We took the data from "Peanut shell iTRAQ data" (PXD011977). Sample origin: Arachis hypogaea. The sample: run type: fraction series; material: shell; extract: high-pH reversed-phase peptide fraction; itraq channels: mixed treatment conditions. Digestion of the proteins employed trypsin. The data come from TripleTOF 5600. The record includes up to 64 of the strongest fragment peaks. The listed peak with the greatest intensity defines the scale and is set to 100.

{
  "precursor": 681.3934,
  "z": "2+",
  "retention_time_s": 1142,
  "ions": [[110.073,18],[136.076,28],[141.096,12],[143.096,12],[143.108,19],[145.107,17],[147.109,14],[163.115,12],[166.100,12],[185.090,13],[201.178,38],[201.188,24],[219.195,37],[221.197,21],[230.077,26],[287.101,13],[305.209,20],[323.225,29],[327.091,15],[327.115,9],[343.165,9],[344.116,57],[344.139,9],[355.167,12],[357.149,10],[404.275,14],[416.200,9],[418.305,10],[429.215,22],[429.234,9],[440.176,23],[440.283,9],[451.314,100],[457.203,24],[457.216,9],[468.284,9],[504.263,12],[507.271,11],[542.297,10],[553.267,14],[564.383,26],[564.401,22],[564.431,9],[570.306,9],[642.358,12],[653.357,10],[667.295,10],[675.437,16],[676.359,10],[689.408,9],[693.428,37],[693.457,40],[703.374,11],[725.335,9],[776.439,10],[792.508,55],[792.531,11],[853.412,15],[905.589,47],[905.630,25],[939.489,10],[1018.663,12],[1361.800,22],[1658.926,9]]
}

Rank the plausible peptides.
NDGGIIVEIK[iTRAQ8plex] - 99%

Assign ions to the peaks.
y1 451.31 | y2 564.40 | y3 693.46 | y4 792.51 | y5 905.59 | y6 1018.66 | b2 230.08 | b3 287.10 | b4 344.12 | b5 457.20 | y3-H2O 675.44 | b4-NH3 327.09 | b5-NH3 440.18 | b6-NH3 553.27 | intact tag 305.21

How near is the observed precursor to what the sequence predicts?
The computed m/z is 681.4007; the error is therefore -10.7 ppm.